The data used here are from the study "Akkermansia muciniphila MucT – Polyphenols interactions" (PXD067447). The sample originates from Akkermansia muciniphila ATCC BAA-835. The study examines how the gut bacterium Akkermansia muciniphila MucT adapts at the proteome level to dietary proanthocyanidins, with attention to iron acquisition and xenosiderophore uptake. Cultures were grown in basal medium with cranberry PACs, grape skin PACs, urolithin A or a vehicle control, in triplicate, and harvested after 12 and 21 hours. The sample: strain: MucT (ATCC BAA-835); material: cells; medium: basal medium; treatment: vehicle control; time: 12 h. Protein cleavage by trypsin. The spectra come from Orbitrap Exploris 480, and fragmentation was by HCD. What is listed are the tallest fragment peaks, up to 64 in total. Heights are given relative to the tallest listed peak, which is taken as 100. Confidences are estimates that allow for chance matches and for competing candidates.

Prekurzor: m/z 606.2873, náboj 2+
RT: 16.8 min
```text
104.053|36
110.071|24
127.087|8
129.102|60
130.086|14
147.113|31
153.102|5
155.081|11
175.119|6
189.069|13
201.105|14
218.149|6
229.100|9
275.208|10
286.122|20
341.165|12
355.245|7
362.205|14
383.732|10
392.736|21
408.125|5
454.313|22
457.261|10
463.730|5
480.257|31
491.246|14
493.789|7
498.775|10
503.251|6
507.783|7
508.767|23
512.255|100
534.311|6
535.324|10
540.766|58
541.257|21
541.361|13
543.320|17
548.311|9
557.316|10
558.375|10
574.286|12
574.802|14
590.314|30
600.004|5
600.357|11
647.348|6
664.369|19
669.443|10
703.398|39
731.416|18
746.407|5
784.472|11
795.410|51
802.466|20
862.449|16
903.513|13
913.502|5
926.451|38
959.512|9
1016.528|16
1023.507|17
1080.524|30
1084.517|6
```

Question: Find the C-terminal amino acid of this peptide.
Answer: Lysine (K).

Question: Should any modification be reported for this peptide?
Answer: Yes, this peptide has oxidation on M7.

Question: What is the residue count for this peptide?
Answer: 10 amino acid residues.

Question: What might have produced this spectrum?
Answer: MGPMMEM(+15.99)IKK
Probability correct: 99%

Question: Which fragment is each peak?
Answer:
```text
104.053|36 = imm(M)
110.071|24 = ?
127.087|8 = int GP-CO
129.102|60 = y1-H2O
130.086|14 = y1-NH3
147.113|31 = y1
153.102|5 = ?
155.081|11 = int GP
175.119|6 = ?
189.069|13 = b2
201.105|14 = int PM-CO
218.149|6 = ?
229.100|9 = int PM
275.208|10 = y2
286.122|20 = b3
341.165|12 = ?
355.245|7 = ?
362.205|14 = ?
383.732|10 = ?
392.736|21 = ?
408.125|5 = int MEM(+15.99)
454.313|22 = ?
457.261|10 = ?
463.730|5 = y7²⁺
480.257|31 = y8-CH4SO²⁺
491.246|14 = ?
493.789|7 = ?
498.775|10 = ?
503.251|6 = y8-H2O²⁺
507.783|7 = ?
508.767|23 = y9-CH4SO²⁺
512.255|100 = y8²⁺
534.311|6 = ?
535.324|10 = y4
540.766|58 = y9²⁺
541.257|21 = ?
541.361|13 = ?
543.320|17 = ?
548.311|9 = ?
557.316|10 = ?
558.375|10 = ?
574.286|12 = precursor-CH4SO²⁺
574.802|14 = ?
590.314|30 = ?
600.004|5 = ?
600.357|11 = ?
647.348|6 = y5-NH3
664.369|19 = y5
669.443|10 = ?
703.398|39 = ?
731.416|18 = y6-CH4SO
746.407|5 = ?
784.472|11 = ?
795.410|51 = y6
802.466|20 = ?
862.449|16 = y7-CH4SO
903.513|13 = ?
913.502|5 = ?
926.451|38 = y7
959.512|9 = ?
1016.528|16 = y9-CH4SO
1023.507|17 = y8
1080.524|30 = y9
1084.517|6 = ?
```
Probably co-isolated: RVVVSKDETVIVEGSAK [z=3] - y2 218.149 | b3 355.245 | y4 362.205 | b4 454.313 | y5 491.246 | y6 590.314 | b6 669.443 | y7 703.398 | b7 784.472 | y8 802.466 | y9 903.513